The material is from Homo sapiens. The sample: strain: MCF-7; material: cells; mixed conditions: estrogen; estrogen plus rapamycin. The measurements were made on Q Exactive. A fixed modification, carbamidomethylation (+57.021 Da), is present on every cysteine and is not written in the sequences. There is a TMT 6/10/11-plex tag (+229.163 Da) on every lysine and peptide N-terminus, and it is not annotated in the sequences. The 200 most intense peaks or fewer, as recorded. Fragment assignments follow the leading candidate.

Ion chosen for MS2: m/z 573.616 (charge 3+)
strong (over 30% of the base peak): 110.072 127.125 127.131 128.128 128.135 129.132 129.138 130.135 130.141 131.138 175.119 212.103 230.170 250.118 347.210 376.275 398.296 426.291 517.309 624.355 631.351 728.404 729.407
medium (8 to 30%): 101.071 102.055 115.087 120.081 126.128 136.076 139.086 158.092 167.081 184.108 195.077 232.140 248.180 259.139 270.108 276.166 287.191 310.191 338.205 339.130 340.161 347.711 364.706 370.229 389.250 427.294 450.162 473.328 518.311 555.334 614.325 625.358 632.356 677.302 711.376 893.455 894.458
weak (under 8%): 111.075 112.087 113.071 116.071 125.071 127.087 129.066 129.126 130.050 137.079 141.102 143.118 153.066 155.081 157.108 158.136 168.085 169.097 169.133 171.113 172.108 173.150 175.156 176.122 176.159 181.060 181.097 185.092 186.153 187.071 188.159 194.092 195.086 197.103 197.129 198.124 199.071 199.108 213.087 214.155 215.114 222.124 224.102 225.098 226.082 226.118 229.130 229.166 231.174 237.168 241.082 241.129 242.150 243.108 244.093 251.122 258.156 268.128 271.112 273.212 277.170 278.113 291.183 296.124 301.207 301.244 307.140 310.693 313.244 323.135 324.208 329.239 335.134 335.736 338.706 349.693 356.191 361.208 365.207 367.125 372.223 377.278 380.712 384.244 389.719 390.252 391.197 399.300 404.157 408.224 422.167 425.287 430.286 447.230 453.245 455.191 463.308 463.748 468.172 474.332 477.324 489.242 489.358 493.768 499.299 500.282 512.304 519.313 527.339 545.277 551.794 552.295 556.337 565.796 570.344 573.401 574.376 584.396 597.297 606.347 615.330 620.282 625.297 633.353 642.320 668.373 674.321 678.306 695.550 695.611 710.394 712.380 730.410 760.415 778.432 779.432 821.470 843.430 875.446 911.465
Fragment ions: 175.12 -> y1 +R; 276.17 -> y2 +T; 389.25 -> y3 +L; 517.31 -> y4 +Q; 631.35 -> y5 +N; 728.40 -> y6 +P; 364.71 -> y6++; 843.43 -> y7 +D; 426.29 -> b2 +PV; 555.33 -> b3 +E; 157.11 -> y1-H2O; 158.09 -> y1-NH3; 258.16 -> y2-H2O; 259.14 -> y2-NH3; 372.22 -> y3-NH3; 499.30 -> y4-H2O; 500.28 -> y4-NH3; 614.33 -> y5-NH3; 710.39 -> y6-H2O; 711.38 -> y6-NH3; 356.19 -> y6-NH3++; 624.36 -> b4-H3PO4; 778.43 -> b6-H3PO4; 893.46 -> b7-H3PO4; 398.30 -> a2; 527.34 -> a3; 270.11 -> PGD internal; 340.16 -> PNQ internal; 453.25 -> PNQL internal; 455.19 -> DPNQ internal; 101.07 -> Imm-Q; 102.06 -> Imm-E; 112.09 -> Imm-R-NH3; 230.17 -> whole tag; 126.13 -> reporter; 127.13 -> reporter; 127.13 -> reporter; 128.13 -> reporter; 128.14 -> reporter; 129.13 -> reporter; 129.13 -> reporter; 129.14 -> reporter; 130.14 -> reporter; 130.14 -> reporter; 131.14 -> reporter; 176.12 -> y1 isotope; 231.17 -> whole tag isotope; 271.11 -> PGD internal isotope; 277.17 -> y2 isotope; 365.21 -> y6++ isotope; 390.25 -> y3 isotope; 399.30 -> a2 isotope; 427.29 -> b2 isotope; 518.31 -> y4 isotope; 519.31 -> y4 2nd isotope; 556.34 -> b3 isotope; 615.33 -> y5-NH3 isotope; 625.36 -> b4-H3PO4 isotope; 632.36 -> y5 isotope; 633.35 -> y5 2nd isotope; 712.38 -> y6-NH3 isotope; 729.41 -> y6 isotope; 730.41 -> y6 2nd isotope; 779.43 -> b6-H3PO4 isotope; 894.46 -> b7-H3PO4 isotope
First choice: PVES[Phospho]PGDPNQLTR (confidence 99%)
PTMs: phosphorylation on S4
Monoisotopic mass: 1717.8239 Da
Share of listed intensity explained: 59%
Cleavages seen: 9 of 12
Protein: Serine/threonine-protein phosphatase 1 regulatory subunit 10 (PPP1R10, Q96QC0)
Position in protein: 379-391
Protein's organism: Homo sapiens